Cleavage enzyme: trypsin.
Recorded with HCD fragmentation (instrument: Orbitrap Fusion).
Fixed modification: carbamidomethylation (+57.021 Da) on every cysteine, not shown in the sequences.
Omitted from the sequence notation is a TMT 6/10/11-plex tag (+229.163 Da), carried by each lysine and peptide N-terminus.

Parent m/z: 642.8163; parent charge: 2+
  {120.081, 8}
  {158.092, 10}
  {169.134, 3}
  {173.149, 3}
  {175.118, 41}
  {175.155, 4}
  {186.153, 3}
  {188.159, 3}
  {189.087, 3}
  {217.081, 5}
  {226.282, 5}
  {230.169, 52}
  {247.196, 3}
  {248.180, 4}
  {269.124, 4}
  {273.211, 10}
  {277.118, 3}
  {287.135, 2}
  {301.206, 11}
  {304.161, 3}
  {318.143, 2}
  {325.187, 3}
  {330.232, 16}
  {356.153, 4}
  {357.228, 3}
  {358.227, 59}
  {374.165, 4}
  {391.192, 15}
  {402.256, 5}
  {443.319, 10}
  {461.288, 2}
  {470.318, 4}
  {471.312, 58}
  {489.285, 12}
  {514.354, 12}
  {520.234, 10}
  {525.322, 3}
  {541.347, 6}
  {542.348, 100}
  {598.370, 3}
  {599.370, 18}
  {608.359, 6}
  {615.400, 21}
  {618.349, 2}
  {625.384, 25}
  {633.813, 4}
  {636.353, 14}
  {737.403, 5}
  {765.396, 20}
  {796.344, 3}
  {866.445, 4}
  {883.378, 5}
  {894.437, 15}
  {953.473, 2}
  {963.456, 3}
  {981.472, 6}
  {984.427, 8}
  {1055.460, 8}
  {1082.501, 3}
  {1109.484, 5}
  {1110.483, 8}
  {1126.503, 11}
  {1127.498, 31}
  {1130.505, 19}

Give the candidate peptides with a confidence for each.
ATSFEESER - 99%

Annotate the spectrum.
F immonium = 120.08, y1-NH3 = 158.09, y1 = 175.12, intact tag = 230.17, a1 = 273.21, y2-NH3 = 287.14, b1 = 301.21, y2 = 304.16, y3-NH3 = 374.17, y3 = 391.19, b2 = 402.26, a3 = 461.29, b3 = 489.29, y4 = 520.23, a4 = 608.36, b4-H2O = 618.35, parent-H2O++ = 633.81, b4 = 636.35, a5 = 737.40, b5 = 765.40, y6 = 796.34, a6 = 866.45, y7 = 883.38, b6 = 894.44, a7 = 953.47, b7-H2O = 963.46, b7 = 981.47, y8 = 984.43

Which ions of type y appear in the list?
y1, y2, y3, y4, y6, y7 and y8.

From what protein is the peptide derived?
Rho GTPase-activating protein 29 (ARHGAP29, Q52LW3), residues 947 to 955.

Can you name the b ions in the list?
b1, b2, b3, b4, b5, b6 and b7.